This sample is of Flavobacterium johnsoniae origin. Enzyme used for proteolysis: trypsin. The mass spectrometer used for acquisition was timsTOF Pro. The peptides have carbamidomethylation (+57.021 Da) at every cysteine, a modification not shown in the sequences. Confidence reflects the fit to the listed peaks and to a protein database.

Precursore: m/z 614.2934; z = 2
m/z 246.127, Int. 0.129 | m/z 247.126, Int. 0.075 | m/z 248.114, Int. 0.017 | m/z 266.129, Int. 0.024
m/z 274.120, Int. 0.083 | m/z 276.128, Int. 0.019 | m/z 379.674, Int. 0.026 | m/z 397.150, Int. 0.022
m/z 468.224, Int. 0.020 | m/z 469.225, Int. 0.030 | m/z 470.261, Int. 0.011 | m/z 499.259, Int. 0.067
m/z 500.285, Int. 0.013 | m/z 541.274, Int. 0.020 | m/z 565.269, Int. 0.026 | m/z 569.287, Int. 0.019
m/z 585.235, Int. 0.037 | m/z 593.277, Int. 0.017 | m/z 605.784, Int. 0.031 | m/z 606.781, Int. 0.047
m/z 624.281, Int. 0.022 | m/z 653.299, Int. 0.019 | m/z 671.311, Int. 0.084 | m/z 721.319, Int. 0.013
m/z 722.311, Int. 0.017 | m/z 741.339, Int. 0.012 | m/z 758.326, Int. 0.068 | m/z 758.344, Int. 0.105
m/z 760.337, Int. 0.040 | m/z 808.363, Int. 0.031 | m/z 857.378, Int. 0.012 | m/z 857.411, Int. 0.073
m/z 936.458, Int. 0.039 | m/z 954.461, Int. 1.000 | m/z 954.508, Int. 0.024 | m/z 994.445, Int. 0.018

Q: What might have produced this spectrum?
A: {"CIPVSGDHQSK": "firm"}

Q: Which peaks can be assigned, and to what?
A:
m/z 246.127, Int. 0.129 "a2" | m/z 247.126, Int. 0.075 "n/a" | m/z 248.114, Int. 0.017 "n/a" | m/z 266.129, Int. 0.024 "n/a"
m/z 274.120, Int. 0.083 "b2" | m/z 276.128, Int. 0.019 "n/a" | m/z 379.674, Int. 0.026 "y7^2" | m/z 397.150, Int. 0.022 "n/a"
m/z 468.224, Int. 0.020 "n/a" | m/z 469.225, Int. 0.030 "y9-NH3^2" | m/z 470.261, Int. 0.011 "n/a" | m/z 499.259, Int. 0.067 "y4"
m/z 500.285, Int. 0.013 "n/a" | m/z 541.274, Int. 0.020 "n/a" | m/z 565.269, Int. 0.026 "n/a" | m/z 569.287, Int. 0.019 "n/a"
m/z 585.235, Int. 0.037 "n/a" | m/z 593.277, Int. 0.017 "n/a" | m/z 605.784, Int. 0.031 "p-NH3^2" | m/z 606.781, Int. 0.047 "n/a"
m/z 624.281, Int. 0.022 "n/a" | m/z 653.299, Int. 0.019 "y6-H2O" | m/z 671.311, Int. 0.084 "y6" | m/z 721.319, Int. 0.013 "n/a"
m/z 722.311, Int. 0.017 "n/a" | m/z 741.339, Int. 0.012 "n/a" | m/z 758.326, Int. 0.068 "n/a" | m/z 758.344, Int. 0.105 "y7"
m/z 760.337, Int. 0.040 "n/a" | m/z 808.363, Int. 0.031 "n/a" | m/z 857.378, Int. 0.012 "n/a" | m/z 857.411, Int. 0.073 "y8"
m/z 936.458, Int. 0.039 "y9-H2O" | m/z 954.461, Int. 1.000 "y9" | m/z 954.508, Int. 0.024 "n/a" | m/z 994.445, Int. 0.018 "b9"

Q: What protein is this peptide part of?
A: succinate dehydrogenase (sdhA, A0A1J7BXZ7), residues 269 to 279 (not unique: other genes encoding it, 1).

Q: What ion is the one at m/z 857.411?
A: m/z 857.411 is due to y8, that is, the last 8 residues (VSGDHQSK), charge 1+.

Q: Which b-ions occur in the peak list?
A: b2 and b9.

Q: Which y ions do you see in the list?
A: y4, y6, y7, y8 and y9.